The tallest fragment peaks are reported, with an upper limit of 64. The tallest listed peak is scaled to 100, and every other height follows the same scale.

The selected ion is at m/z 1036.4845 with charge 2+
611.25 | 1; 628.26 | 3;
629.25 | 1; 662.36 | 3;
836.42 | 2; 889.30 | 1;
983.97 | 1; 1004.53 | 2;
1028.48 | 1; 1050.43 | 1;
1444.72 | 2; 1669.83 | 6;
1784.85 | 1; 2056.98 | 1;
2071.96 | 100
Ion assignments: 662.36 y4 | 1004.53 y8 | 1444.72 y12 | 1669.83 y14 +PQ | 1784.85 y15 +D | 628.26 b6 | 1050.43 b10-H2O | 2071.96 precursor
Suggested sequence: EASDPQPEDVDGGLK[+86.0368]SWR, possible, 40%
Observed mass: 2070.954 Da

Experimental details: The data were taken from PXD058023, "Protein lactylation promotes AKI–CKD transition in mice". Sample origin: Mus musculus. Conditions of this sample: material: kidney. The proteins had been digested by trypsin. MS instrument: timsTOF Pro. These are deconvoluted peaks, so an ion of higher charge, the precursor included, can appear at its 1+ m/z.